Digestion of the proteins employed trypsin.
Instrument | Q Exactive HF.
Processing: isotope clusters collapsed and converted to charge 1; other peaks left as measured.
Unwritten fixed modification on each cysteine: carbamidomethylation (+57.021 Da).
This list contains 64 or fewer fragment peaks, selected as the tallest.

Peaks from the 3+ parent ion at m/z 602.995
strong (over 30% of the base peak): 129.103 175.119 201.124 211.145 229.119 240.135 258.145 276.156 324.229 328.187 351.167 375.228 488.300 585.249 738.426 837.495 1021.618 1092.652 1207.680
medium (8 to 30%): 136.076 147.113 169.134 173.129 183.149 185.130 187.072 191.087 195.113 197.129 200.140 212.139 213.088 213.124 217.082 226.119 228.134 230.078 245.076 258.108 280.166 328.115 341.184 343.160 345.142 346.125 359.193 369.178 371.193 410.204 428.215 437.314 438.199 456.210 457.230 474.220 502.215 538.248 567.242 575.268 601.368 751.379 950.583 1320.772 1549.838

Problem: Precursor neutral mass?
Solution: M = (m/z − 1.00728) × 3 = 1805.963 Da.

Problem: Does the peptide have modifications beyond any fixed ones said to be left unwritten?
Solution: Negative.

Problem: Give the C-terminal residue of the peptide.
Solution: R, arginine.

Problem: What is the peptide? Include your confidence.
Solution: GSIDNLDAALVHLLAER
Conf.: 99%

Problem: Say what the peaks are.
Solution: 175.119 = y1; 240.135 = b3-18; 258.108 = DAA internal; 258.145 = b3; 343.160 = IDN internal; 371.193 = LDAA internal; 601.368 = y5; 738.426 = y6; 837.495 = y7; 950.583 = y8; 1021.618 = y9; 1092.652 = y10; 1207.680 = y11; 1320.772 = y12; 1549.838 = y14

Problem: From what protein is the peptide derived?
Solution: T-protein (tyrA, A0ABY3YUW0), residues 29 to 45.

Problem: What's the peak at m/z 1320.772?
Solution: What appears at m/z 1320.772 is y12, namely the last 12 residues (LDAALVHLLAER), charge 1+.

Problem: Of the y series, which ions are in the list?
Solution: y1, y5, y6, y7, y8, y9, y10, y11, y12 and y14.